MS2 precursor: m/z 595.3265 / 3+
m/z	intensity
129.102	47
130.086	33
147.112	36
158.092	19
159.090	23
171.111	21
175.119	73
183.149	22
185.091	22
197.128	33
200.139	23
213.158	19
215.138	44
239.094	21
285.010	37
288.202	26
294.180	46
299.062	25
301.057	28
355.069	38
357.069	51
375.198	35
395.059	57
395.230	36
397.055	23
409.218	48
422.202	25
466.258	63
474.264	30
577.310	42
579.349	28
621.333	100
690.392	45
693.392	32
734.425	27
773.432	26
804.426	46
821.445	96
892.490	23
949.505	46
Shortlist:
* TGIHPAITTAQNIATFK: 99%
Modified residues: none; Elemental formula: C80H130N22O24; Monoisotopic mass: 1782.9628 Da; Matched intensity: 43%; Protein's organism: Nitrospira moscoviensis
Fragment assignments: 147.112 -> y_1; 294.180 -> y_2; 395.230 -> y_3; 466.258 -> y_4; 579.349 -> y_5; 693.392 -> y_6; 821.445 -> y_7; 409.218 -> b_4; 577.310 -> b_6; 690.392 -> b_7; 892.490 -> b_9; 129.102 -> y_1-H2O; 130.086 -> y_1-NH3; 804.426 -> y_7-NH3; 773.432 -> b_8-H2O
Likely interfering peptide: ELQSIFVAER (2+, m/z 596.32): 175.119 -> y_1; 375.198 -> y_3; 474.264 -> y_4; 621.333 -> y_5; 949.505 -> y_8

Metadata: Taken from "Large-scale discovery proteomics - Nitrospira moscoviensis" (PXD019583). The sample was prepared from Nitrospira moscoviensis. Sample details: run type: fraction series; strain: M-1; genome: NZ_CP011801.1; material: cells; medium: NOB mineral salts medium with nitrite; setting: membrane bioreactor, steady state; extract: soluble protein fraction, high pH reversed-phase fractionated; fraction: high pH fraction 8. Digest: trypsin. Spectra from Q Exactive.